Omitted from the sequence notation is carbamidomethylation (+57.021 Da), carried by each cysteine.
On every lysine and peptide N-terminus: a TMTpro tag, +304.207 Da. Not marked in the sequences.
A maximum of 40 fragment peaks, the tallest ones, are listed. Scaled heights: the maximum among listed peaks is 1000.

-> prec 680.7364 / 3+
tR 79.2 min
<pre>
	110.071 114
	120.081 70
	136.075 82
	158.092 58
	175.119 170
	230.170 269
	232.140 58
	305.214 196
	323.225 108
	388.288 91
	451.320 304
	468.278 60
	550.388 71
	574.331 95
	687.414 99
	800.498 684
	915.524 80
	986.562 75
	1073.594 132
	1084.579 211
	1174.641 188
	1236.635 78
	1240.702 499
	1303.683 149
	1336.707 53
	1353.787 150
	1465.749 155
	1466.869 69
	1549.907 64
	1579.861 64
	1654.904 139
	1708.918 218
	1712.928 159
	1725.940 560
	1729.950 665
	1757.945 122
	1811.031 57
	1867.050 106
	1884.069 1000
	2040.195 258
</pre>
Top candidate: KETSADILTQIGR - 99%
Error: +0.1 ppm | Explained intensity: 39% | Bonds covered: 10 of 12 | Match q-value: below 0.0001 | Protein: Voltage-gated monoatomic cation channel TMEM109 (Tmem109, Q3UBX0) | Position in protein: 47-59 | Order not shown by the fragments: T9-I11
Matched peaks: 158.092 = y1-NH3, 175.119 = y1, 232.140 = y2, 305.214 = intact tag, 574.331 = y5, 687.414 = y6, 800.498 = y7, 915.524 = y8, 986.562 = y9, 1073.594 = y10, 1174.641 = y11, 1240.702 = b6, 1303.683 = y12, 1353.787 = b7, 1466.869 = b8, 1549.907 = b9-H2O, 2040.195 = precursor

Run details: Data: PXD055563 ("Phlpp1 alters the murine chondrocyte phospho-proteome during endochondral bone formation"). The material is from Mus musculus. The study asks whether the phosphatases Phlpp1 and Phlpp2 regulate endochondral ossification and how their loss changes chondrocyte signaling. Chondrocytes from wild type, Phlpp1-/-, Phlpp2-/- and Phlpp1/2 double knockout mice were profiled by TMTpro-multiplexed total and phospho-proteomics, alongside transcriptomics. Recorded for this sample: material: chondrocytes; extract: total protein (unenriched); fraction: 09. Enzyme used for proteolysis: trypsin. Acquired on Orbitrap Fusion Lumos.